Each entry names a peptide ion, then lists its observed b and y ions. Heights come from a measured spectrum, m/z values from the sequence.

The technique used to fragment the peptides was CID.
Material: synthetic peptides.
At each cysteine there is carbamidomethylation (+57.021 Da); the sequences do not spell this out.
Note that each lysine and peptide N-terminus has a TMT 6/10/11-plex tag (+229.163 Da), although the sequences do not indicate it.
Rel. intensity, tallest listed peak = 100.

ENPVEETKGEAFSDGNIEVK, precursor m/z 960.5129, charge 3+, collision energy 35
359.213 18 b1
376.276 26 y1
444.771 3 y6 2+
473.256 15 b2
475.344 15 y2
570.308 6 b3
604.387 18 y3
619.335 1 y9 2+
654.854 1 y10 2+
669.377 10 b4
693.387 18 b8 2+
717.471 12 y4
719.375 1 y11 2+
721.898 12 b9 2+
786.419 41 b10 2+
798.419 13 b5
821.938 32 b11 2+
831.514 10 y5
888.535 85 y6
895.472 35 b12 2+
926.514 16 y13 2+
927.462 19 b6
938.988 71 b13 2+
977.038 13 y14 2+
996.502 100 b14 2+
1003.562 10 y7
1025.012 16 b15 2+
1028.510 4 b7
1041.560 22 y15 2+
1082.034 40 b16 2+
1090.594 16 y8
1106.081 10 y16 2+
1138.576 16 b17 2+
1203.097 38 b18 2+
1204.141 62 y18 2+
1237.663 10 y9
1252.631 32 b19 2+
1261.163 31 y19 2+
1308.700 16 y10
1437.742 6 y11
1442.789 1 b9
1494.764 9 y12

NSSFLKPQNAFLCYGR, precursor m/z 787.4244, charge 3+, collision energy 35
344.213 5 b1
395.204 2 y3
431.245 5 b2
500.737 2 y8 2+
518.277 5 b3
555.234 5 y4
568.347 100 b6 2+
613.293 4 y10 2+
616.874 2 b7 2+
665.346 11 b4
668.318 7 y5
680.903 11 b8 2+
737.925 30 b9 2+
773.443 32 b10 2+
778.430 24 b5
791.922 1 y11 2+
815.387 8 y6
846.977 13 b11 2+
848.464 8 y12 2+
886.424 7 y7
903.519 16 b12 2+
921.998 6 y13 2+
965.514 6 y14 2+
983.535 6 b13 2+
1000.467 12 y8
1009.030 20 y15 2+
1065.066 2 b14 2+
1093.577 29 b15 2+
1128.526 3 y9
1135.688 10 b6
1225.578 44 y10
1232.740 1 b7

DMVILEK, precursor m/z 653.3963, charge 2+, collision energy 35
345.197 46 b1
376.276 64 y1
476.238 56 b2
505.318 44 y2
575.306 100 b3
618.402 74 y3
688.390 69 b4
731.486 95 y4
801.474 41 b5
830.555 38 y5
930.517 52 b6
961.595 45 y6

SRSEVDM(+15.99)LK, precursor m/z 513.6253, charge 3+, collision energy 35
345.193 8 b4 2+
376.276 12 y1
452.240 100 b6 2+
489.360 8 y2
636.395 20 y3

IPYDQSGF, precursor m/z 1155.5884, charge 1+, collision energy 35
343.254 8 b1
553.225 2 y5
603.370 6 b3
718.397 80 b4
813.341 100 y7
846.456 14 b5
933.488 13 b6
990.509 9 b7

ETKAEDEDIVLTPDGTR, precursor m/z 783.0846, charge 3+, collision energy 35
333.188 21 y3
359.213 8 b1
409.263 4 b3 2+
444.781 8 b4 2+
509.303 8 b5 2+
545.268 12 y5
566.816 58 b6 2+
608.314 4 y11 2+
631.337 17 b7 2+
646.315 12 y6
688.851 100 b8 2+
730.349 62 y13 2+
745.393 46 b9 2+
759.400 25 y7
765.868 38 y14 2+
794.927 33 b10 2+
851.469 33 b11 2+
858.468 12 y8
901.993 17 b12 2+
944.497 4 y15 2+
971.552 25 y9
1008.033 33 b14 2+
1086.579 29 y10
1215.622 17 y11

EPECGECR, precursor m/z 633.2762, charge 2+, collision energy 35
335.150 64 y2
359.213 67 b1
454.173 4 y7 2+
456.266 2 b2
464.192 2 y3
521.214 5 y4
585.308 35 b3
681.244 30 y5
745.339 11 b4
802.360 7 b5
810.287 2 y6
907.340 100 y7
931.403 72 b6
1091.433 12 b7

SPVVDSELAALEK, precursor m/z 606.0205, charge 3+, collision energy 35
317.202 2 b1
376.276 70 y1
505.318 100 y2
513.323 7 b3
612.392 9 b4
618.402 30 y3
689.440 17 y4
701.903 4 y11 2+
727.419 4 b5
760.477 4 y5
943.493 7 b7
1056.578 2 b8
1127.615 2 b9
1198.652 2 b10

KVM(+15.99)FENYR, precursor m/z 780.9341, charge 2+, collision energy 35
338.182 10 y2
452.225 100 y3
487.724 2 y7 2+
490.804 2 b4 2+
555.325 4 b5 2+
581.268 6 y4
587.428 65 b1
612.347 12 b6 2+
686.497 33 b2
693.878 24 b7 2+
728.336 24 y5
833.532 14 b3
875.372 16 y6
974.440 31 y7
980.600 6 b4
1109.643 67 b5
1223.686 8 b6
1386.749 29 b7

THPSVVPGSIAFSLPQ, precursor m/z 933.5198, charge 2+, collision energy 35
357.213 4 y3
444.245 2 y4
468.277 8 b2
502.790 2 b8 2+
546.306 6 b9 2+
565.330 2 b3
591.314 4 y5
602.848 14 b10 2+
638.367 68 b11 2+
652.362 2 b4
662.351 2 y6
711.901 52 b12 2+
751.430 18 b5
755.417 56 b13 2+
768.414 4 y15 2+
775.435 2 y7
811.959 24 b14 2+
850.498 100 b6
860.485 88 b15 2+
862.467 6 y8
919.488 2 y9
1004.573 2 b8
1016.541 28 y10
1091.605 4 b9
1115.609 4 y11
1204.689 10 b10
1275.726 10 b11
1398.763 4 y14
1422.794 14 b12
1509.826 6 b13
1622.910 76 b14

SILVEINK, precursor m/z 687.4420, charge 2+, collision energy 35
317.202 35 b1
376.276 38 y1
430.286 52 b2
472.803 11 y6 2+
490.319 58 y2
543.370 95 b3
603.403 77 y3
642.439 75 b4
732.445 100 y4
771.481 90 b5
831.514 83 y5
884.565 39 b6
944.598 69 y6
998.608 18 b7
1057.682 28 y7

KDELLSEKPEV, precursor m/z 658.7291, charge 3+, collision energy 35
247.129 1 y2
294.218 3 b1 2+
344.182 9 y3
351.731 49 b2 2+
415.745 2 y5 2+
416.252 34 b3 2+
459.261 15 y6 2+
472.794 19 b4 2+
515.803 22 y7 2+
529.337 36 b5 2+
572.853 19 b6 2+
587.428 7 b1
637.374 100 b7 2+
701.440 20 y4
702.455 9 b2
816.003 55 b8 2+
830.482 10 y5
831.498 7 b3
864.529 2 b9 2+
917.514 24 y6
929.050 5 b10 2+
944.582 3 b4
1030.598 10 y7
1057.666 3 b5
1143.682 4 y8
1144.698 4 b6
1272.725 8 y9
1273.740 8 b7

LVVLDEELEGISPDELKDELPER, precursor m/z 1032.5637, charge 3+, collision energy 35
343.254 18 b1
401.214 16 y3
442.323 31 b2
514.298 46 y4
541.391 42 b3
558.317 2 y7 2+
614.859 18 y8 2+
643.341 79 y5
654.475 30 b4
679.380 100 y9 2+
736.893 7 y10 2+
758.368 17 y6
769.502 94 b5
785.420 52 y11 2+
828.936 54 y12 2+
885.478 20 y13 2+
898.545 42 b6
913.989 67 y14 2+
978.510 15 y15 2+
1099.573 13 y17 2+
1115.626 9 y7
1140.671 29 b8
1164.094 78 y18 2+
1169.661 15 b17 2+
1221.608 27 y19 2+
1227.175 90 b18 2+
1269.714 56 b9
1278.150 36 y20 2+
1291.696 49 b19 2+
1326.735 37 b10
1327.684 62 y21 2+
1348.238 28 b20 2+
1357.752 11 y9
1377.218 54 y22 2+
1396.765 2 b21 2+
1439.819 32 b11
1461.286 24 b22 2+
1526.852 17 b12
1569.832 35 y11
1656.864 30 y12
1738.931 16 b14
1769.948 1 y13
1826.970 9 y14
1867.974 3 b15
1956.012 2 y15